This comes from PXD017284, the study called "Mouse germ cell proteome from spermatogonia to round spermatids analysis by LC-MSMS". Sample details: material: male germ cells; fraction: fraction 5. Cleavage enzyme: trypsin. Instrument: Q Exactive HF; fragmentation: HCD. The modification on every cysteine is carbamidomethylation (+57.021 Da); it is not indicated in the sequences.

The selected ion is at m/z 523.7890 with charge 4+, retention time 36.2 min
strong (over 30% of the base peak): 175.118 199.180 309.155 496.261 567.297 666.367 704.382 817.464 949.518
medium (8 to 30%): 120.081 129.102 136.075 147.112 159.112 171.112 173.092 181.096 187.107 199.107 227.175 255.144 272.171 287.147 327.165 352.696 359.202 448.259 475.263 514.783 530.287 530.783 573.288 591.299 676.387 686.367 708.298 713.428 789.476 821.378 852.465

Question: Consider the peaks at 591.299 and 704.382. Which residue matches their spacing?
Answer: The gap is 113.083, which matches leucine or isoleucine (L/I), residue mass 113.084.

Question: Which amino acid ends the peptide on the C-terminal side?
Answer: That is arginine (R).

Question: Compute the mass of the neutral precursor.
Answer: 2091.127 Da = 4 × (m/z − 1.00728).

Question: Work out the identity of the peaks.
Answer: {"175.118": "y(1)", "272.171": "y(2)", "359.202": "y(3)", "496.261": "y(4)", "567.297": "y(5)", "666.367": "y(6)", "852.465": "y(8)", "949.518": "y(9)", "475.263": "y(9) 2+", "591.299": "b(5)", "704.382": "b(6)", "352.696": "b(6) 2+", "817.464": "b(7)", "255.144": "y(2)-NH3", "530.287": "y(10)-H2O 2+", "530.783": "y(10)-NH3 2+", "573.288": "b(5)-H2O", "287.147": "b(5)-H2O 2+", "686.367": "b(6)-H2O", "676.387": "a(6)", "789.476": "a(7)", "159.112": "int(SV-CO)", "171.112": "int(VA)", "181.096": "int(PT-H2O)", "187.107": "int(SV)", "199.107": "int(PT)", "199.180": "int(LL-CO)", "227.175": "int(LL)", "309.155": "int(PTQ-H2O)", "327.165": "int(PTQ)"}

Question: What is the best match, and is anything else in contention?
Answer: EHRPALLPTQPSVVAHSPR
Confidence: confident

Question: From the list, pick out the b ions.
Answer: b5, b6 and b7.